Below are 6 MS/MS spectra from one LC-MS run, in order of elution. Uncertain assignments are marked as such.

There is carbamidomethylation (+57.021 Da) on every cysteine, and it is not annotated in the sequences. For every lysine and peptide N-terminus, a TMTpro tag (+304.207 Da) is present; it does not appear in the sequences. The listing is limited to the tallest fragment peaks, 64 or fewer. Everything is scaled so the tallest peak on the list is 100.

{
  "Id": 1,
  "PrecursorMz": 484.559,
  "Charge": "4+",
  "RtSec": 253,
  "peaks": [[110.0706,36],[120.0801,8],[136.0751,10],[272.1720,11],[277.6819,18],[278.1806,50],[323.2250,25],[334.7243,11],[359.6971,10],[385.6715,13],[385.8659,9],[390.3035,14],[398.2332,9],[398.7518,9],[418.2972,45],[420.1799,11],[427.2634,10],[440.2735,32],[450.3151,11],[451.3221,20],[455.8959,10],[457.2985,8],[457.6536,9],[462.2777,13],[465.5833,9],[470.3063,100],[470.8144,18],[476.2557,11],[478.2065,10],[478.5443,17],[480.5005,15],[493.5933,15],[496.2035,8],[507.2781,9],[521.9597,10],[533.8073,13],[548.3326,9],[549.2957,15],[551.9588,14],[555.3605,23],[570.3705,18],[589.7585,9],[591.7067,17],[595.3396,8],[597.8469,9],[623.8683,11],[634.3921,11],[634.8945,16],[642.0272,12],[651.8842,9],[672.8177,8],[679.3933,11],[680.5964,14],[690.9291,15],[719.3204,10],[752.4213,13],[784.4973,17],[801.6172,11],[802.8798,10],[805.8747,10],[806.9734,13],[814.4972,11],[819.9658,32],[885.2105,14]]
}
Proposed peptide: unassigned

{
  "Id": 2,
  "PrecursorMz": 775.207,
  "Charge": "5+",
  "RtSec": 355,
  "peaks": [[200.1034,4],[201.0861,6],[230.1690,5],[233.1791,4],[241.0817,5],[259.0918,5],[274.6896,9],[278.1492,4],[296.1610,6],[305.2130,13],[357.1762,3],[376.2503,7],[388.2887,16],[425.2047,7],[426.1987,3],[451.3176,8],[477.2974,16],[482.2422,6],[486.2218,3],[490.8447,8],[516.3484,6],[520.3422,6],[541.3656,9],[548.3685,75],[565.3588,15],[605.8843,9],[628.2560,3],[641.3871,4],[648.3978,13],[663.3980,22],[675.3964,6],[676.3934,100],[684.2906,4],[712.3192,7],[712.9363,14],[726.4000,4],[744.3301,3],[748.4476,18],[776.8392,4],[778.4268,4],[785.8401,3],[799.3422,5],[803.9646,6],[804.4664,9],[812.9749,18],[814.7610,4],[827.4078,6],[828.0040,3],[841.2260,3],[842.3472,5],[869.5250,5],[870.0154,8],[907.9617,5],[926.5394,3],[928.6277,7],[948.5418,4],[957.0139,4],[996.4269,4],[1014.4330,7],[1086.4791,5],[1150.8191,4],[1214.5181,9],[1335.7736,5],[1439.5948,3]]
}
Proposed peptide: no reliable match

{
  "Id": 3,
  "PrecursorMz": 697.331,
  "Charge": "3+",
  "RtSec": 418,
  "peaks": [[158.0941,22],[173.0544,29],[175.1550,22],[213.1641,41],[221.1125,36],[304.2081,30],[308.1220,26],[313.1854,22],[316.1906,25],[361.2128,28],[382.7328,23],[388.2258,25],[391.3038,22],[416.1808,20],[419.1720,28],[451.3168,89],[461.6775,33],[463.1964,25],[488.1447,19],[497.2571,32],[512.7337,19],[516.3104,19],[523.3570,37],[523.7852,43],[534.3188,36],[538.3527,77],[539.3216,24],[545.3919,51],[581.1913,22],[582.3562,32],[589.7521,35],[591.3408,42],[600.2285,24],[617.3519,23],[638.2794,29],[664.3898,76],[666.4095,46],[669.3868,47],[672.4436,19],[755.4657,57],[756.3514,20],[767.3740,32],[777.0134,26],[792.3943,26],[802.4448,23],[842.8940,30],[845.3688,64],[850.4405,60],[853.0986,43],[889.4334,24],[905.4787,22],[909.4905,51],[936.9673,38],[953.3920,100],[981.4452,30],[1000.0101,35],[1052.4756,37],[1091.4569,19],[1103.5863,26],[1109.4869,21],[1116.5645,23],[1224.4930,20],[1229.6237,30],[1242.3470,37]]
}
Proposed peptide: unknown

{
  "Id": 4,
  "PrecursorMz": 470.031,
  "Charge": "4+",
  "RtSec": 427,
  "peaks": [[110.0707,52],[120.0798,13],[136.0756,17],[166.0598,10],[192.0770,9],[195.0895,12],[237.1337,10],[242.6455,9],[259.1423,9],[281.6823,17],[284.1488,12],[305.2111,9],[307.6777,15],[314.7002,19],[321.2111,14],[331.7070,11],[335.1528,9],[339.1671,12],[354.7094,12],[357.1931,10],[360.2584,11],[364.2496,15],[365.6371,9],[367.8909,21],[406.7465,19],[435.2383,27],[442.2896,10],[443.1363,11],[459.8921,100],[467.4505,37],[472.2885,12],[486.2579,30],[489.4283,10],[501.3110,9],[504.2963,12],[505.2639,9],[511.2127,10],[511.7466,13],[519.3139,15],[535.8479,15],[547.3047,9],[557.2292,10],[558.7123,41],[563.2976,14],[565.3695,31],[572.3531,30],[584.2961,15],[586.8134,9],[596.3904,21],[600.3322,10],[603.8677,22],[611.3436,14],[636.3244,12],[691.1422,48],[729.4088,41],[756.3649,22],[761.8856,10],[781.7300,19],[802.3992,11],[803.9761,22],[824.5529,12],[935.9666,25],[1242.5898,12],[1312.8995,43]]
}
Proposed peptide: no confident match

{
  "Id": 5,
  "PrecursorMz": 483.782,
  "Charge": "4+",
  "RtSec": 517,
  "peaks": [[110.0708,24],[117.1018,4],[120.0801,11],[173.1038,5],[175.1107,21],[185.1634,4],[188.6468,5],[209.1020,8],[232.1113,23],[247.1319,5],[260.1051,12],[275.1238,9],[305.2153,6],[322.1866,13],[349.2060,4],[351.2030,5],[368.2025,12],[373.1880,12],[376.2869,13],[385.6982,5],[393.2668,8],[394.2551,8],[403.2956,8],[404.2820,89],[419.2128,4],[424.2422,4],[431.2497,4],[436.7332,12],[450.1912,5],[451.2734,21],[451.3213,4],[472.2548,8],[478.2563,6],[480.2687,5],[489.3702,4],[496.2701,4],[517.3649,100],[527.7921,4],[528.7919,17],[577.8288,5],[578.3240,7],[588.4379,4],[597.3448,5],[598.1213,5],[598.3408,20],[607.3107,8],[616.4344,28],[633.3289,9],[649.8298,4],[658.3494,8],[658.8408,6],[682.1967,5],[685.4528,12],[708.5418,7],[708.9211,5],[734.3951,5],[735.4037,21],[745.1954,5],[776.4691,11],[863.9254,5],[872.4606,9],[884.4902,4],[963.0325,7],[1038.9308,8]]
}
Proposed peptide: unidentified

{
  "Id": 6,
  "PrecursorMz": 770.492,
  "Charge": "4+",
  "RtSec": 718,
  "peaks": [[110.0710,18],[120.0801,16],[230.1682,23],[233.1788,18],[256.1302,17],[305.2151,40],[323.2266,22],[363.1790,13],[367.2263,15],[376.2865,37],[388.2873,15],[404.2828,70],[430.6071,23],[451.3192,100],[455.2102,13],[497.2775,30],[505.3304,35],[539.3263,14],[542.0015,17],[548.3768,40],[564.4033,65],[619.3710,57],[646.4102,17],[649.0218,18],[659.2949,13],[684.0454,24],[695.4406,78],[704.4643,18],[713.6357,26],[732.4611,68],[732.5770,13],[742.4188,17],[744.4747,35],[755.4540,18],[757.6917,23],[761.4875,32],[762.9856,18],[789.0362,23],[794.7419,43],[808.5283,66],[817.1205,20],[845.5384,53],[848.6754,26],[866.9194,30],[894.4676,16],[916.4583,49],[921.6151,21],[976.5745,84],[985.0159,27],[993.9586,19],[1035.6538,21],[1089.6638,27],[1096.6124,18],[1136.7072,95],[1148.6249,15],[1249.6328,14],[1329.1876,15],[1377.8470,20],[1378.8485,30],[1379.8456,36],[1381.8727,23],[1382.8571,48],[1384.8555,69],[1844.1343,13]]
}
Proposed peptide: unidentified

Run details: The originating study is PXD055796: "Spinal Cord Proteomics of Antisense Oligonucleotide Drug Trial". Sample organism: Homo sapiens. The sample: run type: fraction series; material: spinal cord tissue; extract: high-pH reversed-phase peptide fraction; fraction: 49. Peptides were generated by digestion with trypsin. Precursors were fragmented using HCD; instrument: Orbitrap Astral.